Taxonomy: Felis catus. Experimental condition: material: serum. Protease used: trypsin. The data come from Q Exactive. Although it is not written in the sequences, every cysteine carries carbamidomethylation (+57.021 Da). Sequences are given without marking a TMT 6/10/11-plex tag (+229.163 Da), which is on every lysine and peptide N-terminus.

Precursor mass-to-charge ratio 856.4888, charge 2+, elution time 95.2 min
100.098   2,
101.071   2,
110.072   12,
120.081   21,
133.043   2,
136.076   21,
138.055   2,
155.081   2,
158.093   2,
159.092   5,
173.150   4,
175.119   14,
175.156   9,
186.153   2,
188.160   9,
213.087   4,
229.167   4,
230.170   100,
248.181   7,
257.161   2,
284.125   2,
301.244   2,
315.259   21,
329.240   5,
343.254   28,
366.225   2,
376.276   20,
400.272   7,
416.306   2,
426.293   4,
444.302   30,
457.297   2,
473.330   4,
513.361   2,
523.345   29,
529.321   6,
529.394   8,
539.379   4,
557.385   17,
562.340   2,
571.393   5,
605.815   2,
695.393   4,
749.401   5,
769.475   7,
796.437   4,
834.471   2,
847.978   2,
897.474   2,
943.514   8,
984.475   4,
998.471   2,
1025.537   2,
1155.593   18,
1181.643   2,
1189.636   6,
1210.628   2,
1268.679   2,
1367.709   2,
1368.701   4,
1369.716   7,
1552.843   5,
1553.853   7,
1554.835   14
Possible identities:
  ITLPDFTGDFK 99%
PTMs: only the fixed ones | Mass error: +1.9 ppm | Matched intensity: 64% | Cleavages seen: 8 of 10 | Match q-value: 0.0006 | Protein: Lipopolysaccharide-binding protein (LBP, A0ABI8A2Q5) | Protein positions: 57-67 | Neutral mass: 1710.963 Da | Stretches of unproven order: P4-D5, G8-D9
Ions assigned:
100.098   2 [unassigned],
101.071   2 [unassigned],
110.072   12 [unassigned],
120.081   21 [immonium F],
133.043   2 [unassigned],
136.076   21 [unassigned],
138.055   2 [unassigned],
155.081   2 [unassigned],
158.093   2 [unassigned],
159.092   5 [unassigned],
173.150   4 [unassigned],
175.119   14 [unassigned],
175.156   9 [unassigned],
186.153   2 [unassigned],
188.160   9 [unassigned],
213.087   4 [internal PD],
229.167   4 [unassigned],
230.170   100 [whole tag],
248.181   7 [unassigned],
257.161   2 [unassigned],
284.125   2 [unassigned],
301.244   2 [unassigned],
315.259   21 [a1],
329.240   5 [unassigned],
343.254   28 [b1],
366.225   2 [unassigned],
376.276   20 [y1],
400.272   7 [unassigned],
416.306   2 [a2],
426.293   4 [b2-18],
444.302   30 [b2],
457.297   2 [unassigned],
473.330   4 [unassigned],
513.361   2 [unassigned],
523.345   29 [y2],
529.321   6 [unassigned],
529.394   8 [a3],
539.379   4 [b3-18],
557.385   17 [b3],
562.340   2 [unassigned],
571.393   5 [unassigned],
605.815   2 [unassigned],
695.393   4 [y4],
749.401   5 [unassigned],
769.475   7 [b5],
796.437   4 [y5],
834.471   2 [unassigned],
847.978   2 [parent-17^2],
897.474   2 [unassigned],
943.514   8 [y6],
984.475   4 [unassigned],
998.471   2 [unassigned],
1025.537   2 [unassigned],
1155.593   18 [y8],
1181.643   2 [unassigned],
1189.636   6 [b9],
1210.628   2 [unassigned],
1268.679   2 [y9],
1367.709   2 [unassigned],
1368.701   4 [unassigned],
1369.716   7 [y10],
1552.843   5 [unassigned],
1553.853   7 [unassigned],
1554.835   14 [unassigned]